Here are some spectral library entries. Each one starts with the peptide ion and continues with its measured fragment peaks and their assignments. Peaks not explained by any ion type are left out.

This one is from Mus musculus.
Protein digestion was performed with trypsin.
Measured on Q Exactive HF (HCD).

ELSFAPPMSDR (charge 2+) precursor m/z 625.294
  (120.081;0.53) [imm. F]
  (175.119;0.36) [y1]
  (215.139;0.47) [a2]
  (225.123;0.09) [b2-H2O]
  (243.132;0.15) [b2]
  (303.139;0.11) [y5++]
  (312.155;0.18) [b3-H2O]
  (351.664;0.21) [y6++]
  (528.207;0.06) [int(PPMSD)]
  (605.270;0.20) [y5]
  (684.309;0.08) [y6-H2O]
  (685.298;0.11) [y6-NH3]
  (702.321;1.00) [y6]
  (773.361;0.34) [y7]
  (920.421;0.12) [y8]
  (1007.459;0.39) [y9]
Confidence in the match: almost certain, 99%

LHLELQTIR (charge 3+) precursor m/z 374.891
  (158.092;0.15) [y1-NH3]
  (175.118;1.00) [y1]
  (223.155;0.14) [a2]
  (247.142;0.04) [b4++]
  (251.149;0.48) [b2]
  (271.175;0.05) [y2-NH3]
  (288.201;0.05) [y2]
  (364.233;0.22) [b3]
  (380.189;0.05) [int(HLE)]
  (389.249;0.29) [y3]
  (493.274;0.14) [b4]
  (500.281;0.19) [y4-NH3]
Confidence in the match: almost certain, 99%

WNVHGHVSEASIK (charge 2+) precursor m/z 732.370
  (129.102;0.90) [y1-H2O]
  (130.086;0.67) [y1-NH3]
  (147.112;1.00) [y1]
  (159.091;0.75) [imm. W]
  (173.128;0.21) [int(SI-CO)]
  (201.122;0.14) [int(SI)]
  (260.196;0.19) [y2]
  (284.101;0.28) [b2-NH3]
  (301.128;0.86) [b2]
  (347.227;0.20) [y3]
  (418.266;0.14) [y4]
  (532.777;0.15) [y10++]
  (533.279;0.19) [y10++ M+1]
  (634.336;0.19) [y6]
  (830.400;0.18) [b7]
  (870.460;0.18) [y8]
  (927.475;0.58) [y9]
  (1064.548;0.56) [y10]
  (1186.527;0.21) [b11-H2O]
Confidence in the match: almost certain, 99%